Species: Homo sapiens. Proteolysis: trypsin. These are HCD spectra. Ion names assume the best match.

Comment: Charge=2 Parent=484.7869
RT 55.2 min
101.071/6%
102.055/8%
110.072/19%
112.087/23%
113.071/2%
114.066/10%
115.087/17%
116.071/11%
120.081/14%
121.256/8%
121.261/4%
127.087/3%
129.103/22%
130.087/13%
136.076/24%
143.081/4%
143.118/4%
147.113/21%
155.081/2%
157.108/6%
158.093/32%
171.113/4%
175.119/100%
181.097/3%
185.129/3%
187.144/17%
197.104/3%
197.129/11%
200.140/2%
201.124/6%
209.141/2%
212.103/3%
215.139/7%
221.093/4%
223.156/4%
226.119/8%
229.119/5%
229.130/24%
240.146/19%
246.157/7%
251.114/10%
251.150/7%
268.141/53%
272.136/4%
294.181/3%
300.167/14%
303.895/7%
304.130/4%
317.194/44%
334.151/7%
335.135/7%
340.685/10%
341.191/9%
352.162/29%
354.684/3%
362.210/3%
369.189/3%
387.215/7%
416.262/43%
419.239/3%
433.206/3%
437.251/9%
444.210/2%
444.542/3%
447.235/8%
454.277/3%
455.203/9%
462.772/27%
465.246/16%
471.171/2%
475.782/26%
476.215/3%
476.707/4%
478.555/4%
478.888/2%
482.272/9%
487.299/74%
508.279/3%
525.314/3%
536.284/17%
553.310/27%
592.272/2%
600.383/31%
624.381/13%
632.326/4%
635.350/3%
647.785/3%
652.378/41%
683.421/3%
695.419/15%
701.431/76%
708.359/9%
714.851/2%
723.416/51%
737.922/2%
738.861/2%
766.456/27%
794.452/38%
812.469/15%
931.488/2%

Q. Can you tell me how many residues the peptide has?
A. 9 residues.

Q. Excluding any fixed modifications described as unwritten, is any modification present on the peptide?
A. Yes, specifically cyclisation to pyroglutamate on the N-terminus.

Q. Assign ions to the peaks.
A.
ion	m/z
Imm-Q	101.071
Imm-R-17	112.087
internal AA-28	115.087
internal AA	143.081
internal AV-28	143.118
y1-18	157.108
y1-17	158.093
internal AV	171.113
y1	175.119
internal LA	185.129
internal TL-28	187.144
internal TL-18	197.129
internal TL	215.139
y2-17	229.130
a2	240.146
y2	246.157
b2-17	251.114
b2	268.141
y3-17	300.167
y3	317.194
a3	341.191
b3-17	352.162
b7(2+)	362.210
b3	369.189
y4	416.262
a4	454.277
b4-17	465.246
parent-18(2+)	475.782
b4	482.272
y5	487.299
a5	525.314
b5-17	536.284
b5	553.310
y6	600.383
a6	624.381
b6-17	635.350
b6	652.378
y7-18	683.421
a7	695.419
y7	701.431
b7	723.416
a8	766.456
b8	794.452

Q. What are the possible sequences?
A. [Gln->pyro-Glu]-QRTLAVAAR
Match confidence: 99%

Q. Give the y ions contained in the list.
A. y1, y2, y3, y4, y5, y6 and y7.

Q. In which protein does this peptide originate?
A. Myosin-14 (MYH14, Q7Z406), residues 1628 to 1636.

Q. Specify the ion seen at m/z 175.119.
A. The ion observed at m/z 175.119 is y1. It represents the last residue (R), charge 1+.

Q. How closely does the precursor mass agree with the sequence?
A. The m/z calculates to 484.7854, so the error is +3.0 ppm.